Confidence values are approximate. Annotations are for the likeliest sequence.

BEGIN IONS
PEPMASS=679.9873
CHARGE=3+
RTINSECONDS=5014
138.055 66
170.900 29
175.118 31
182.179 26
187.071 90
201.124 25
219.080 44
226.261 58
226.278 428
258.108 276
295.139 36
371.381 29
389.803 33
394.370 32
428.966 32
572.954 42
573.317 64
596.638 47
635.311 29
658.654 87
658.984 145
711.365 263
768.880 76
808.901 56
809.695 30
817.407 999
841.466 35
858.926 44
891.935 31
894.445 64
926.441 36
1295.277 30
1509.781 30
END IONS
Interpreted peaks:
m/z 175.12: y1
m/z 187.07: b2
m/z 219.08: int AM[Oxidation]
m/z 258.11: b3
m/z 573.32: y9++
m/z 658.65: parent-CH4SO+++
m/z 658.98: parent-CH4SO+++ 13C
m/z 711.37: y11++
m/z 768.88: y12++
m/z 808.90: y13-NH3++
m/z 817.41: y13++
m/z 841.47: y7-NH3
m/z 894.45: y15-CH4SO++
m/z 926.44: y15++
Proposed sequence: ADAM[Oxidation]PDFEWTGPLRPYR, 90%
Molecular formula: C92H132N24O27S | Explained intensity: 68% | Source protein: Methionine aminopeptidase (CHLRE_06g279750v5, A8J1Z0) | Taxon: Chlamydomonas reinhardtii | Precursor neutral mass: 2036.940 Da

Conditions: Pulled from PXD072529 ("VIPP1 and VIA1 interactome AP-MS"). Species listed for the study: Synechocystis sp. PCC 6803 and Chlamydomonas reinhardtii. Recorded for this sample: extract: co-immunoprecipitation eluate, in-gel trypsin digest. The digestion used trypsin. For these spectra the fragmentation method was HCD.